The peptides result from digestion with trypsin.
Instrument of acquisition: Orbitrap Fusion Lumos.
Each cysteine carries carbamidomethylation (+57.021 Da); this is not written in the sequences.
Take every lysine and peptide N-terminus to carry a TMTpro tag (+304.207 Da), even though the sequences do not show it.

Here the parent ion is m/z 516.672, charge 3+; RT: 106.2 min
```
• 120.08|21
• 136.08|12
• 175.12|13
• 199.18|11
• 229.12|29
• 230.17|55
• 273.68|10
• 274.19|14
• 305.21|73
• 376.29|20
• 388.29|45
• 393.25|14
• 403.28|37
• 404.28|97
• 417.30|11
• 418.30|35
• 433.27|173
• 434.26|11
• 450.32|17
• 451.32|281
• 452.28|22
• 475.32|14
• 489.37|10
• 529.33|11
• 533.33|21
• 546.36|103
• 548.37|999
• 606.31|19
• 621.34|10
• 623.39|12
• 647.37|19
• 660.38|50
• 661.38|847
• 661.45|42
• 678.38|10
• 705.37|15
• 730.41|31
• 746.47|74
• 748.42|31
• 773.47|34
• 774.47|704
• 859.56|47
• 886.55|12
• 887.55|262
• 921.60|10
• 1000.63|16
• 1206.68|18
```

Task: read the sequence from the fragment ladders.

Precursor at m/z 516.672 and 3+, hence neutral mass 1546.994 Da.

Start at 19.018 (water plus a proton) and follow the y series from the C-terminus:
y1 451.32: +432.30 = K(+304.21)
y2 548.37: +97.05 = P
y3 661.45: +113.08 = L/I
From the last y ion to the whole peptide (MH+): 886.55 = residues not identified by this step

b ladder from the N-terminus, baseline proton = 1.007:
b1 433.27: +432.26 = Q with the terminal +304.21
b2 546.36: +113.09 = L/I
b3 661.38: +115.02 = D
b4 774.47: +113.09 = L/I
b5 887.55: +113.08 = L/I
b6 1000.63: +113.08 = L/I
Subtract the last b ion from the whole peptide (MH+, less water): 529.36 = a gap consistent with K(+304.21) + P

The sequence assigned to this spectrum is QLDLLLPK, and its computed mass is 1546.994 Da. Note that the steps do not separate L from I.

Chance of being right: 99%
What each peak is: 451.32 [y(1) +K]; 548.37 [y(2) +P]; 661.45 [y(3) +L]; 433.27 [b(1) +Q]; 546.36 [b(2) +L]; 661.38 [b(3) +D]; 774.47 [b(4) +L]; 887.55 [b(5) +L]; 1000.63 [b(6) +L]; 529.33 [b(2)-NH3]; 746.47 [a(4)]; 859.56 [a(5)]; 229.12 [internal LD]; 305.21 [whole tag]